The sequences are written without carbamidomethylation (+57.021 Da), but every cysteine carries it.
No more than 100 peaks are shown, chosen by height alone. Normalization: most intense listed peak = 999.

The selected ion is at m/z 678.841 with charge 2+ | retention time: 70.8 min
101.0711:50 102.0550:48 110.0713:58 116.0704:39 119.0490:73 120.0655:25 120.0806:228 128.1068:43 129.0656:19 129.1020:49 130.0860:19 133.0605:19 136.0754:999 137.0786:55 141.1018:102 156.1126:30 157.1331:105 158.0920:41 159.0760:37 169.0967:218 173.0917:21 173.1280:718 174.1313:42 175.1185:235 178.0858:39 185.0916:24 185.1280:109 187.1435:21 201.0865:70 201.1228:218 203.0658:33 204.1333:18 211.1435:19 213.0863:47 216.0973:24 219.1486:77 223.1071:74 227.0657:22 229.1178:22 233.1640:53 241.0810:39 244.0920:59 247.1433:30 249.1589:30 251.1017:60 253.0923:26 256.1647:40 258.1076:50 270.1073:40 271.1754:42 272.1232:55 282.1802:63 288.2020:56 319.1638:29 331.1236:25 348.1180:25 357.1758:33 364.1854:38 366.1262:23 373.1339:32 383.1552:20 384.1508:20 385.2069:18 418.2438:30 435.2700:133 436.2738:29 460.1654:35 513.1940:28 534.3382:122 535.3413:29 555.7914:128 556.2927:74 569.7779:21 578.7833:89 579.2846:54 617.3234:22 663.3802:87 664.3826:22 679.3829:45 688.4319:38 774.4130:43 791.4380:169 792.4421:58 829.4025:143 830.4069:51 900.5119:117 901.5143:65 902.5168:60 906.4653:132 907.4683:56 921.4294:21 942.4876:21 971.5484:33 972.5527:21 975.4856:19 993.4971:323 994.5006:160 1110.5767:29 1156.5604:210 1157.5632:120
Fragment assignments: imm(Y) 136.08, a2+ 173.13, y8+ 993.50, y1+ 175.12, imm(F) 120.08, b2+ 201.12, y9+ 1156.56, y6+ 791.44, y8+ isotope 994.50, y3+ 435.27, y7+ 906.47, y4+ 534.34, y9+ isotope 1157.56, y9++ 578.78, y5+ 663.38, int(VF-CO) 219.15, int(YS-CO) 223.11, int(YS) 251.10, int(DQ) 244.09, y6+ isotope 792.44, y7+ isotope 907.47, y2+ 288.20, imm(Y) isotope 137.08, y9++ isotope 579.28, imm(Q) 101.07, int(QE) 258.11, imm(E) 102.06, y6-NH3+ 774.41, a2+ isotope 174.13, y2-NH3+ 271.18, y1-NH3+ 158.09, b3+ 364.19, int(SDQE) 460.17, int(SD) 203.07, int(QEV) 357.18, int(DQE) 373.13, int(VF) 247.14, y3-NH3+ 418.24, y4+ isotope 535.34, y3+ isotope 436.27, int(YSD-H2O) 348.12, int(SDQ) 331.12, int(DQ-CO) 216.10, int(YSD) 366.13, y5+ isotope 664.38, int(EV) 229.12, y9-H2O++ 569.78, y8-H2O+ 975.49
Likeliest peptide: SLYSDQEVFIR (0.99)
Modified residues: none | Molecular formula: C61H93N15O20 | Explained intensity: 67% | Precursor neutral mass: 1355.667 Da | Stretches of unproven order: S1-L2

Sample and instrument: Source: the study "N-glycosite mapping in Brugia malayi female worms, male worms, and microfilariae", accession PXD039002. The sample was obtained from Brugia malayi. The enzyme used for digestion was trypsin. How were the spectra acquired? On Q Exactive, using HCD.